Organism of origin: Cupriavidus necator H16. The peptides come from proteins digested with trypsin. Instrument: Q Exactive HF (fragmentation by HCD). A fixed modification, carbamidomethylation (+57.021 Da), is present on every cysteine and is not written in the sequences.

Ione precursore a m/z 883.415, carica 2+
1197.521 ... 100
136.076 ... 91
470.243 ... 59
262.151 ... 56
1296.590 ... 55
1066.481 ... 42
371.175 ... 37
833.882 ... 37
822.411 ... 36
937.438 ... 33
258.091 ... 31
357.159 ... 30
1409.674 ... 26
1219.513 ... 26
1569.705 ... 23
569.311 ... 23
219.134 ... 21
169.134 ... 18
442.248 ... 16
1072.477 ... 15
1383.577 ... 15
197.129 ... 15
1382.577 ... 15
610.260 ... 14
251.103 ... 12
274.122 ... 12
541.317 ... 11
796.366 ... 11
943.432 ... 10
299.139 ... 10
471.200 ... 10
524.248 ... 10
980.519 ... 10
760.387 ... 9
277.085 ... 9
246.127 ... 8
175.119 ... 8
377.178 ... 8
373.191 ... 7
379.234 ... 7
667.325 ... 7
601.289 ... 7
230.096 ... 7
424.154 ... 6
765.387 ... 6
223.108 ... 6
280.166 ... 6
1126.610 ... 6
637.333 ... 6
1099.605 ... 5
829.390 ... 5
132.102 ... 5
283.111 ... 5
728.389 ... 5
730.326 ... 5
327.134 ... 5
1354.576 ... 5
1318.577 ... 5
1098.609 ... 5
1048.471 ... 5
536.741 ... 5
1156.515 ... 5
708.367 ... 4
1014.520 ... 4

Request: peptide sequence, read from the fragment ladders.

The precursor sits at m/z 883.415 with charge 2+, so the neutral mass is 1764.815 Da.

In the y series, reading runs from the C-terminus and begins at water plus a proton (19.018):
y1 175.119: +156.101 = R
y2 262.151: +87.032 = S
y3 377.178: +115.027 = D
y4 524.248: +147.070 = F
y5 637.333: +113.085 = L/I
y6 708.367: +71.034 = A
y7 765.387: +57.020 = G
y8 822.411: +57.024 = G
y9 937.438: +115.027 = D
y10 1066.481: +129.043 = E
y11 1197.521: +131.040 = M
y12 1296.590: +99.069 = V
y13 1409.674: +113.084 = L/I
y14 1569.705: +160.031 = C(+57.02)
From the last y ion up to MH+: 196.12 = a gap that may be P + V (this step gives no order)

Here is the b series, read from the N-terminus and starting from a proton (1.007):
b2 197.129: +196.122 = a gap that may be P + V (this step gives no order)
b3 357.159: +160.030 = C(+57.02)
b4 470.243: +113.084 = L/I
b5 569.311: +99.068 = V
b7 829.390: +260.079 = a gap that may be E + M (this step gives no order)

Result: <196.122>CLVMEDGGALFDSR, incomplete where a mass is shown. I and L are not distinguished.

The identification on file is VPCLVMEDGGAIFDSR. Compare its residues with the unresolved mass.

196.122 Da is VP, whose residues add up to 196.121.
The peptide's calculated mass is 1764.817 Da.

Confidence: 0.99
Ion assignments: 175.119 = y1; 262.151 = y2; 377.178 = y3; 524.248 = y4; 637.333 = y5; 708.367 = y6; 765.387 = y7; 822.411 = y8; 937.438 = y9; 1066.481 = y10; 1197.521 = y11; 1296.590 = y12; 1409.674 = y13; 1569.705 = y14; 833.882 = y15(2+); 197.129 = b2; 357.159 = b3; 470.243 = b4; 569.311 = b5; 829.390 = b7; 1048.471 = y10-H2O; 169.134 = a2; 442.248 = a4; 541.317 = a5; 230.096 = int(PC-CO); 246.127 = int(CL-CO); 258.091 = int(PC); 274.122 = int(CL); 371.175 = int(PCL); 373.191 = int(CLV); 601.289 = int(PCLVM); 730.326 = int(PCLVME)
Further peaks fit a co-eluting peptide: MTTHPVEFEM(ox)YYSL [z=2] - 132.102 = y1; 219.134 = y2; 471.200 = b4; 667.325 = b6; 796.366 = b7; 943.432 = b8; 1072.477 = b9; 1219.513 = b10; 1382.577 = b11